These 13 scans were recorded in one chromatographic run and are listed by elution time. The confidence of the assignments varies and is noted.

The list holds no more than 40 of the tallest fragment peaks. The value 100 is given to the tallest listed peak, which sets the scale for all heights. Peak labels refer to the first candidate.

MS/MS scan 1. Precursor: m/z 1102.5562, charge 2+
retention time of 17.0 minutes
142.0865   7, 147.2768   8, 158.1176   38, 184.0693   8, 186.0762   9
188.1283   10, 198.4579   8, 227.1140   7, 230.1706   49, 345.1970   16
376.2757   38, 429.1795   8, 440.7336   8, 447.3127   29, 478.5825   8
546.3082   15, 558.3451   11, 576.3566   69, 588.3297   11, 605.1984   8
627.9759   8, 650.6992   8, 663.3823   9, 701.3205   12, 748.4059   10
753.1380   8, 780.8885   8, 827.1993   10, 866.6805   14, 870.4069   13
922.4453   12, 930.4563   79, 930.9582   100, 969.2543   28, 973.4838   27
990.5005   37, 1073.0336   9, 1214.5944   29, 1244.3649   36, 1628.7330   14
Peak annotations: 230.1706 intact tag, 345.1970 b1+, 376.2757 y1+, 447.3127 y2+, 558.3451 y3-H2O+, 576.3566 y3+, 588.3297 b3+, 748.4059 y5+, 930.4563 y16++, 930.9582 y16++ isotope, 973.4838 y7-NH3+, 990.5005 y7+, 1214.5944 b10+, 1628.7330 b14+
Leading candidate: [TMT6plex]-DSRPSQAAGDNQGDEAK[TMT6plex] (fairly confident)

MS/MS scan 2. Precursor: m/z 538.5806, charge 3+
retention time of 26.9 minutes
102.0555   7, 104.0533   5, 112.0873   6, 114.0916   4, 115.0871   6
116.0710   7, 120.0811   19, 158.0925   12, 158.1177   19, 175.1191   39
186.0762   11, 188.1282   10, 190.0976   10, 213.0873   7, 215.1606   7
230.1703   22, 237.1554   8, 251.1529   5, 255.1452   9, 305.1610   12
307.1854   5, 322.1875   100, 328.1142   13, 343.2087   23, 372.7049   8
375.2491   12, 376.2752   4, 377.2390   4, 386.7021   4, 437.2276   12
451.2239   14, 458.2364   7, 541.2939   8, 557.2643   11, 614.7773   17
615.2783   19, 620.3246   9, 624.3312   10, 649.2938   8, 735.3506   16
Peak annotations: 102.0555 E immonium, 104.0533 M immonium, 112.0873 R-NH3 immonium, 120.0811 F immonium, 158.0925 y1-NH3+, 175.1191 y1+, 230.1703 intact tag, 251.1529 b2++, 305.1610 y2-NH3+, 322.1875 y2+, 328.1142 internal-PDD, 541.2939 b3-NH3+, 649.2938 y5+
Leading candidate: [TMT6plex]-RN[Deamidated]GMM[Oxidation]EPDDFR (doubtful) or [TMT6plex]-RN[Deamidated]GM[Oxidation]MEPDDFR (doubtful)

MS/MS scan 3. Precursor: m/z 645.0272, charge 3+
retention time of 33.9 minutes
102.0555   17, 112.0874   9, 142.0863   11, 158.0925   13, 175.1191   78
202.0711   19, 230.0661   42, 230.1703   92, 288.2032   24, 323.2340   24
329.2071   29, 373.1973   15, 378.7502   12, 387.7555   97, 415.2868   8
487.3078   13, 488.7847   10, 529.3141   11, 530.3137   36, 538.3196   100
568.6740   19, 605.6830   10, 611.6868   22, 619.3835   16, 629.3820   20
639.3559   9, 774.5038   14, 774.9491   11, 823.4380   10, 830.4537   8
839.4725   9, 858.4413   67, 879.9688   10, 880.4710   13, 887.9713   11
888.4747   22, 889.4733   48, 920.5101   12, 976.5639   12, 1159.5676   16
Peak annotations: 102.0555 E immonium, 112.0874 R-NH3 immonium, 158.0925 y1-NH3+, 175.1191 y1+, 230.1703 intact tag, 288.2032 y2+, 323.2340 y3++, 378.7502 y4-H2O++, 387.7555 y4++, 487.3078 a3+, 488.7847 y6++, 529.3141 y7-H2O++, 538.3196 y7++, 639.3559 parent-NH3+++, 774.5038 y4+, 823.4380 b10++, 858.4413 b5+, 976.5639 y6+, 1159.5676 b8+
Leading candidate: [TMT6plex]-EVGK[Succinyl]DVSDEK[TMT6plex]LR (fairly confident)

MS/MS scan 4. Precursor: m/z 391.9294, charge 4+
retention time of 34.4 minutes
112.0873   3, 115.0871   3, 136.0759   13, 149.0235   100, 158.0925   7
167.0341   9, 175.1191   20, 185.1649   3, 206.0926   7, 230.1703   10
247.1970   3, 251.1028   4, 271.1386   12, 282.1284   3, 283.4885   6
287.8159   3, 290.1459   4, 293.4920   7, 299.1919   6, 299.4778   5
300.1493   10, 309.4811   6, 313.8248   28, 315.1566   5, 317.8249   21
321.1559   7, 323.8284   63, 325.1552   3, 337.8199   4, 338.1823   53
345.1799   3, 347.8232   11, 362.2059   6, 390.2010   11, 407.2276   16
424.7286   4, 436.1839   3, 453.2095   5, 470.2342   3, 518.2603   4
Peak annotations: 112.0873 R-NH3 immonium, 136.0759 Y immonium, 158.0925 y1-NH3+, 175.1191 y1+, 230.1703 intact tag, 321.1559 y2-NH3+, 338.1823 y2+, 362.2059 a1+, 390.2010 b1+, 436.1839 y3-NH3+, 453.2095 y3+, 518.2603 b2+
Leading candidate: [TMT6plex]-C[Carbamidomethyl]QALVSDADYR and a calcium ion in place of two protons (+37.947 Da), position not fixed by the fragments (fairly confident)

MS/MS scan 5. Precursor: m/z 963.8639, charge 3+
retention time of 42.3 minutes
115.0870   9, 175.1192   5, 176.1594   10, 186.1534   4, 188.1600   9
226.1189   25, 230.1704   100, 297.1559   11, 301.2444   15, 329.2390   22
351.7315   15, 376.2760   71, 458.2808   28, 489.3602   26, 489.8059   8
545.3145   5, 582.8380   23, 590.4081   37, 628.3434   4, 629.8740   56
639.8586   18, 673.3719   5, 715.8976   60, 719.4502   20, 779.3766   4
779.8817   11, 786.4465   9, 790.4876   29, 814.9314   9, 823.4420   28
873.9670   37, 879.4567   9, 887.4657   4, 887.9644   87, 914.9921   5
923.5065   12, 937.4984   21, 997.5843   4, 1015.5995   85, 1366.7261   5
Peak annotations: 226.1189 internal-PQ, 230.1704 intact tag, 297.1559 internal-PQA, 301.2444 a1+, 329.2390 b1+, 376.2760 y1+, 458.2808 b2+, 489.3602 y2+, 545.3145 b3+, 590.4081 y3+, 629.8740 b7++, 673.3719 b4+, 715.8976 b9++, 719.4502 y4+, 790.4876 y5+, 814.9314 b11-NH3++, 823.4420 b11++, 879.4567 b12-NH3++, 887.9644 b12++, 937.4984 b13++, 997.5843 y7-H2O+, 1015.5995 y7+
Leading candidate: [TMT6plex]-VESQLK[TMT6plex]DGDTNEVPQAETLK[TMT6plex] via the M+1 peak (confident)

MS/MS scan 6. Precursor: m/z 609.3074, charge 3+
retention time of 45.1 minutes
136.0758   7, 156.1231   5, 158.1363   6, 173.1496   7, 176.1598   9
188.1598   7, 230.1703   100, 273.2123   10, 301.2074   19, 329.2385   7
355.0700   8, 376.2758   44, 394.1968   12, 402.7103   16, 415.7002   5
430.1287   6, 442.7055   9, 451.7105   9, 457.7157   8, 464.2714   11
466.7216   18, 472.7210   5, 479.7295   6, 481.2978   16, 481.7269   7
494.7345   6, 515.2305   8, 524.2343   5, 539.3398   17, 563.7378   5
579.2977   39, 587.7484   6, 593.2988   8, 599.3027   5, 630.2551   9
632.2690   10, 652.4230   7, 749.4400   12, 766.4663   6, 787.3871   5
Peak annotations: 136.0758 Y immonium, 230.1703 intact tag, 273.2123 a1+, 301.2074 b1+, 376.2758 y1+, 451.7105 y5-NH3++, 464.2714 b2+, 494.7345 y6-H2O++, 539.3398 y2+, 579.2977 b3+, 652.4230 y3+, 749.4400 y4-NH3+, 766.4663 y4+
Leading candidate: [TMT6plex]-AYDLQSDNLYK[TMT6plex] + a calcium ion in place of two protons (+37.947 Da) (site open) (fairly confident)

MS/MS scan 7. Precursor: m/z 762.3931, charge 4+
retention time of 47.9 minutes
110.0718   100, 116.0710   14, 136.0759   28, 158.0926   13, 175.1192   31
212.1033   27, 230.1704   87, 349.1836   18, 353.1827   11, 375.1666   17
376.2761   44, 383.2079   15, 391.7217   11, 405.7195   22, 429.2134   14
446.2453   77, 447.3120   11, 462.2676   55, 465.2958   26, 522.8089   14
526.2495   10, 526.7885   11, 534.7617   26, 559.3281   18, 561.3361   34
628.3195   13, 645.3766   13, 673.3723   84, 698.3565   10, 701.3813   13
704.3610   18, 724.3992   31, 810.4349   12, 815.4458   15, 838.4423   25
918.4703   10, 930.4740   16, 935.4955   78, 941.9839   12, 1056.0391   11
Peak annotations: no ion series assigned
Leading candidate: not identified

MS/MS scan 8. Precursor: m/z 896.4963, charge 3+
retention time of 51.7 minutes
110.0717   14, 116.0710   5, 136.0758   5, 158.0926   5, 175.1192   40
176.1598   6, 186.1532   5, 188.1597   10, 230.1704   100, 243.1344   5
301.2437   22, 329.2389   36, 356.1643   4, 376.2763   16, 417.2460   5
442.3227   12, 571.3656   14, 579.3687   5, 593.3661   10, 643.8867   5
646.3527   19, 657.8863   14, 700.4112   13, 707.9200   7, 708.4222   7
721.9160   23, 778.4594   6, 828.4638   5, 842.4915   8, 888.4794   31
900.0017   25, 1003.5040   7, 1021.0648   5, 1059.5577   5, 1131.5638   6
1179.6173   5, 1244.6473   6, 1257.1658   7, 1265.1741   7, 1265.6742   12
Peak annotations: 158.0926 y1-NH3+, 175.1192 y1+, 230.1704 intact tag, 243.1344 internal-IE, 301.2437 a1+, 329.2389 b1+, 417.2460 y3+, 442.3227 b2+, 571.3656 b3+, 593.3661 b6++, 646.3527 y5+, 657.8863 b7++, 700.4112 b4+, 721.9160 b8++, 778.4594 b9++, 828.4638 b5+, 842.4915 b10++, 888.4794 y7+, 900.0017 b11++, 1003.5040 y8+, 1021.0648 b13++, 1131.5638 y9+, 1179.6173 y17++, 1244.6473 y10+
Leading candidate: [TMT6plex]-VIEEQK[TMT6plex]EQIQDLETQIER via the M+1 peak (confident)

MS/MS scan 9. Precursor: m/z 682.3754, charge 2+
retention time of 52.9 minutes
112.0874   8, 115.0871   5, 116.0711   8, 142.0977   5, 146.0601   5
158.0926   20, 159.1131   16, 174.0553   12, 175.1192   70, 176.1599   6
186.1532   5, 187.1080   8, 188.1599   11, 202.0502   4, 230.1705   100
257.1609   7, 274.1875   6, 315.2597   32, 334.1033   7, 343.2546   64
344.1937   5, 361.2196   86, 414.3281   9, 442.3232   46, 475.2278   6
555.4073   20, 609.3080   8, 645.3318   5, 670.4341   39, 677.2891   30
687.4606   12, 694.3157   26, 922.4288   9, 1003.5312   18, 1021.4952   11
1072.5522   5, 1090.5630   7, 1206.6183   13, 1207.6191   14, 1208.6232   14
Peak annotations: 112.0874 R-NH3 immonium, 158.0926 y1-NH3+, 159.1131 internal-SV-CO, 175.1192 y1+, 187.1080 internal-SV, 230.1705 intact tag, 257.1609 y2-NH3+, 274.1875 y2+, 315.2597 a1+, 334.1033 internal-DW[Dioxidation], 343.2546 b1+, 344.1937 y3-NH3+, 361.2196 y3+, 414.3281 a2+, 442.3232 b2+, 555.4073 b3+, 670.4341 b4+, 677.2891 y5-NH3+, 694.3157 y5+, 922.4288 y7+, 1003.5312 b6+, 1021.4952 y8+, 1072.5522 b7-H2O+, 1090.5630 b7+
Leading candidate: [TMT6plex]-LVLDW[Dioxidation]DSVR (fairly confident)

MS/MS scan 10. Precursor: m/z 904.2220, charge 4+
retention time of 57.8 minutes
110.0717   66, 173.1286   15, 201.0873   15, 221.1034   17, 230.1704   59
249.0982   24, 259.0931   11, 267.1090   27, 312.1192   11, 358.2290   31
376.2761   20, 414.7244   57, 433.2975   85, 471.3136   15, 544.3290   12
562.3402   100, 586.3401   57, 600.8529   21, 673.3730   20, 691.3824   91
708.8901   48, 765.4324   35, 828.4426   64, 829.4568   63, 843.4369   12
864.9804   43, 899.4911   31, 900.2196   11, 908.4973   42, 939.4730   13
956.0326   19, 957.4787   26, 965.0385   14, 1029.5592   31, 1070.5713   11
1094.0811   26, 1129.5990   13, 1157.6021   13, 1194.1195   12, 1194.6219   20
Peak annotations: 110.0717 H immonium, 201.0873 internal-EA, 230.1704 intact tag, 249.0982 internal-EH-H2O, 259.0931 internal-EQ[Deamidated], 267.1090 internal-EH, 358.2290 b1+, 376.2761 y1+, 414.7244 y5++, 433.2975 y2+, 471.3136 b2+, 544.3290 y3-H2O+, 562.3402 y3+, 673.3730 y4-H2O+, 691.3824 y4+, 828.4426 y5+, 899.4911 b12-NH3++, 939.4730 y6-H2O+, 956.0326 b13-NH3++, 957.4787 y6+, 1070.5713 y7+, 1157.6021 y8+
Leading candidate: [TMT6plex]-QIEQ[Deamidated]EK[TMT6plex]SELQAALEEAEASLEHEEGK[TMT6plex] (tentative) or [TMT6plex]-QIEQEK[TMT6plex]SELQ[Deamidated]AALEEAEASLEHEEGK[TMT6plex] (doubtful) or [TMT6plex]-QIEQEK[TMT6plex]SELQAALEEAEASLEHEEGK[TMT6plex] via the M+1 peak (doubtful)

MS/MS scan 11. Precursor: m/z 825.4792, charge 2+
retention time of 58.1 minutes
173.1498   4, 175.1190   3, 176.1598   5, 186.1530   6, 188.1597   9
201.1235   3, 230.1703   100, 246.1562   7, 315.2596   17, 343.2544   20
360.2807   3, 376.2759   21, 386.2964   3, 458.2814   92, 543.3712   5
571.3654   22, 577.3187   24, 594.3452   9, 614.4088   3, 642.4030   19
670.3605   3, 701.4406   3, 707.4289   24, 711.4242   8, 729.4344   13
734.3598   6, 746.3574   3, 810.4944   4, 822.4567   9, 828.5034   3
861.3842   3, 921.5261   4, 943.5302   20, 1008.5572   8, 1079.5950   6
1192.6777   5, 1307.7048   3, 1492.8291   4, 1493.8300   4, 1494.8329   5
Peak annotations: 230.1703 intact tag, 315.2596 a1+, 343.2544 b1+, 376.2759 y1+, 458.2814 b2+, 543.3712 a3+, 571.3654 b3+, 577.3187 y2-NH3+, 594.3452 y2+, 614.4088 a4+, 642.4030 b4+, 701.4406 a5+, 707.4289 y3+, 711.4242 b5-H2O+, 729.4344 b5+, 810.4944 b6-H2O+, 822.4567 y4+, 828.5034 b6+, 921.5261 y5+, 943.5302 b7+, 1008.5572 y6+, 1079.5950 y7+, 1192.6777 y8+, 1307.7048 y9+
Leading candidate: [TMT6plex]-LDLASVDLW[Dioxidation]K[TMT6plex] (fairly confident)

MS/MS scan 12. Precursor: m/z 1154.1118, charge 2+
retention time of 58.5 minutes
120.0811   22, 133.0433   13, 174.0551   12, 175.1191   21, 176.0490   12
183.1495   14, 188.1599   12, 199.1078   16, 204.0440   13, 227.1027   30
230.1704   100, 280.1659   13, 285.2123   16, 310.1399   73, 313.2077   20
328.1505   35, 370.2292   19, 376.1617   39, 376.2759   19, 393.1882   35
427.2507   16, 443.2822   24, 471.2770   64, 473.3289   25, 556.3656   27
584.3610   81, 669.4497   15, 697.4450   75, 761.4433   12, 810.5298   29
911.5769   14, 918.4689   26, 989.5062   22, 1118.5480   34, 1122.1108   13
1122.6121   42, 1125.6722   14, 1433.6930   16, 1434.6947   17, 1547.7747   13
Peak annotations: 175.1191 y1+, 230.1704 intact tag, 370.2292 b2-CH4SO+, 376.1617 y2-NH3+, 393.1882 y2+, 471.2770 b3-CH4SO+, 584.3610 b4-CH4SO+, 697.4450 b5-CH4SO+, 761.4433 b5+, 810.5298 b6-CH4SO+, 911.5769 b7-CH4SO+, 918.4689 y7+, 989.5062 y8+, 1118.5480 y9+, 1122.1108 parent-CH4SO++, 1125.6722 b9-CH4SO+, 1433.6930 y12+, 1434.6947 y12+ isotope
Leading candidate: [TMT6plex]-M[Oxidation]GTLLLTVDEAPLSVEW[Dioxidation]R (tentative)

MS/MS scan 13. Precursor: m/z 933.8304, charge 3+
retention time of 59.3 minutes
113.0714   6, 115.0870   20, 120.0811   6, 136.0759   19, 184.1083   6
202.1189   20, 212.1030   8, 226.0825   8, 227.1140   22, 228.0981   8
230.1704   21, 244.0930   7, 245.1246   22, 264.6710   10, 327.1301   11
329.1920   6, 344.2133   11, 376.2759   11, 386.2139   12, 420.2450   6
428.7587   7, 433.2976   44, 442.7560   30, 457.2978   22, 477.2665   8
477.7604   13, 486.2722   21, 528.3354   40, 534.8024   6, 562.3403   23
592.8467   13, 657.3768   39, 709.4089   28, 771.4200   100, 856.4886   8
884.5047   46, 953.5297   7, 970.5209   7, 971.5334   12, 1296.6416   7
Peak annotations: 120.0811 F immonium, 136.0759 Y immonium, 184.1083 internal-PN-CO, 212.1030 internal-PN, 226.0825 internal-EN-H2O, 230.1704 intact tag, 244.0930 internal-EN, 327.1301 internal-PND, 344.2133 b1+, 376.2759 y1+, 433.2976 y2+, 457.2978 b2+, 528.3354 b3+, 562.3403 y3+, 657.3768 b4+, 709.4089 y4+, 771.4200 b5+, 884.5047 b6+, 953.5297 b7-H2O+, 970.5209 y6+, 971.5334 b7+, 1296.6416 y9+
Leading candidate: [TMT6plex]-NLAENISRVLYPNDNFFEGK[TMT6plex] via the M+1 peak (tentative) or [TMT6plex]-NLAENISRVLYPN[Deamidated]DNFFEGK[TMT6plex] (doubtful)

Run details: Sample origin: Mus musculus. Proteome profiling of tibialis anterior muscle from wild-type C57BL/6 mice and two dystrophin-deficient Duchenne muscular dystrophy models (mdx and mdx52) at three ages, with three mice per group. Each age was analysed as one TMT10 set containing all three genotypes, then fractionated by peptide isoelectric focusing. The sample: strain: C57BL/6 background; material: tibialis anterior muscle; health: mixed: healthy and Duchenne muscular dystrophy models; time: 16 weeks of age; multiplexed genotypes: wild type, mdx, mdx52 (3 mice each); fraction: IEF fraction 28. Digestion: trypsin. The instrument in this experiment was Q Exactive; ions were fragmented by HCD.